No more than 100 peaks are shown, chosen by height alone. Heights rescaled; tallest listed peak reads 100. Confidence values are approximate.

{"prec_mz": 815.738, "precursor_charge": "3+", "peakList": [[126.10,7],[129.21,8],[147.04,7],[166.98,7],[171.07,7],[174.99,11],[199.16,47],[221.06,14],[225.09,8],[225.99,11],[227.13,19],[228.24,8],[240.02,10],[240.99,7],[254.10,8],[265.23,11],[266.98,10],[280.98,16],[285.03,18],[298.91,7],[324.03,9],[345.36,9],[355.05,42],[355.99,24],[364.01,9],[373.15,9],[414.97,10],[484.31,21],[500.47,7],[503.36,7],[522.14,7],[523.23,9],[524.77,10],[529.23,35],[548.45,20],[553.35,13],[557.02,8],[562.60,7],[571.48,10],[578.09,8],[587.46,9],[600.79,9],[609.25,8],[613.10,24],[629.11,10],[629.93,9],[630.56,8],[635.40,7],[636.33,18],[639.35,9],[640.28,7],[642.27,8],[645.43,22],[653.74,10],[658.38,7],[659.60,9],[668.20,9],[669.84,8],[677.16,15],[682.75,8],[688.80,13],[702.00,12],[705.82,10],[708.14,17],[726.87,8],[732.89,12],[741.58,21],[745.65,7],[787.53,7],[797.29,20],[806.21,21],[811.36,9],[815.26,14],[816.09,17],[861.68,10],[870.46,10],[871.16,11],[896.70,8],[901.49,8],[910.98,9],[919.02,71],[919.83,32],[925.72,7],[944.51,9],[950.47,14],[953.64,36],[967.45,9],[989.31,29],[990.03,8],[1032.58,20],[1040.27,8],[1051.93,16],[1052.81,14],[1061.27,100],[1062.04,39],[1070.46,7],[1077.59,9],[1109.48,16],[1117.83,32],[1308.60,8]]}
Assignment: ILGSAS[+79.9663]PEEEQEKPILDRPTR
Assignment confidence: high, 90%
Runners-up: ILGS[+79.9663]ASPEEEQEKPILDRPTR, very low, 10%
The fragments leave the site open.
Cleavages seen: 11 of 20
Source protein: SUZ RNA-binding domain-containing (Szrd1, Q6NXN1)
Species: Mus musculus
Precursor neutral mass: 2444.192 Da
Labelled peaks (first sequence):
m/z 1061.27: y19-H3PO4++
m/z 919.02: y15++
m/z 199.16: a2
m/z 953.64: y16-H3PO4++
m/z 529.23: y4
m/z 1117.83: y20-H3PO4++
m/z 989.31: y17-H3PO4++
m/z 613.10: y10++ or y15+++
m/z 806.21: y13++
m/z 484.31: y8++
m/z 741.58: y12++
m/z 548.45: y9++
m/z 1032.58: y18-H3PO4++
m/z 227.13: b2
m/z 677.16: y11++
m/z 174.99: y1
m/z 265.23: y4++
m/z 870.46: y7 or y14++
m/z 373.15: y3
m/z 967.45: y8
m/z 609.25: b6
m/z 901.49: b16++
m/z 562.60: b11-H3PO4++

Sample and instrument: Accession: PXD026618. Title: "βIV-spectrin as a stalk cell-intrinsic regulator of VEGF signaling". Species of origin: Mus musculus. Recorded for this sample: material: endothelial cells; extract: phosphopeptide enrichment, Fe-NTA. The spectra were recorded on Orbitrap Fusion Lumos. MS2 resolution: low (0.5 m/z tolerance).